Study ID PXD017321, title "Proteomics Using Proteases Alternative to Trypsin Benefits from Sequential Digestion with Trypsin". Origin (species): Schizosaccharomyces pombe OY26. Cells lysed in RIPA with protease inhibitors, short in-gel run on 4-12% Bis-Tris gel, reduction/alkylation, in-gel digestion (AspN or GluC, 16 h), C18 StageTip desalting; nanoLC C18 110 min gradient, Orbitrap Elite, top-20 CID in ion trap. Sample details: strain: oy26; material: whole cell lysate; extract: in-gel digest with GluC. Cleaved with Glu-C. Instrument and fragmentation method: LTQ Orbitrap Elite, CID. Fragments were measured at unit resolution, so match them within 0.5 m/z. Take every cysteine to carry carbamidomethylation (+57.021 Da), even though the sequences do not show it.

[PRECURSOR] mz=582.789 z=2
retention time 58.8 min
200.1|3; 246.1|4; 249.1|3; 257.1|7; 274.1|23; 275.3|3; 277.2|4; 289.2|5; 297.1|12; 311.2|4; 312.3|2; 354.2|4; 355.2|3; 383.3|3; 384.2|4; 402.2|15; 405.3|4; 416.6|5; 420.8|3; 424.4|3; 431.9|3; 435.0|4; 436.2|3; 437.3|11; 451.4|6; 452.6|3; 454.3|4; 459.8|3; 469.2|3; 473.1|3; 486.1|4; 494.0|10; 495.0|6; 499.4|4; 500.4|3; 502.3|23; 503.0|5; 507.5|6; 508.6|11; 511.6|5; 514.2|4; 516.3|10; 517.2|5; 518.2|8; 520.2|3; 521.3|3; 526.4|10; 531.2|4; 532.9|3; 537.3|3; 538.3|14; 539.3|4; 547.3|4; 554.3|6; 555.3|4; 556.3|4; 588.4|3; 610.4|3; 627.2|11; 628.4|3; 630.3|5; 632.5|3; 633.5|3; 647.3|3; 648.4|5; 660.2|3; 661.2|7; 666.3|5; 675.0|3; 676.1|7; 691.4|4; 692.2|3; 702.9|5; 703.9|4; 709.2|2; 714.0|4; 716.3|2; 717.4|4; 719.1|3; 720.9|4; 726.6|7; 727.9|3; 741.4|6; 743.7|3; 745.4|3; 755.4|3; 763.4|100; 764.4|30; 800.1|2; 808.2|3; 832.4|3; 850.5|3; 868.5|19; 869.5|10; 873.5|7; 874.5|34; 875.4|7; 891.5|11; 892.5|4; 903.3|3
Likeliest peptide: LCQPGAKIYD (prob. 99%)
Mods: only the fixed ones | Chemical formula: C51H81N13O16S | Monoisotopic mass: 1163.5645 Da | Explained intensity: 52% | Cleavages seen: 9 of 9 | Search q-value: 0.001 | Measured neutral mass: 1163.563 Da | Specificity: one end was not made by the enzyme | Order not fixed by the main ion series: none
Fragment annotation:
763.4  y7
874.5  y8-17
764.4  y7+i
274.1  b2
868.5  b8
402.2  b3
538.3  y4
297.1  y2
437.3  y8-18^2
627.2  b6
891.5  y8
869.5  b8+i
516.3  b9^2
526.4  y9^2
873.5  y8-18
875.4  y8-17+i
666.3  y6
556.3  b5
892.5  y8+i
246.1  a2
384.2  b3-18
755.4  b7
850.5  b8-18
745.4  y7-18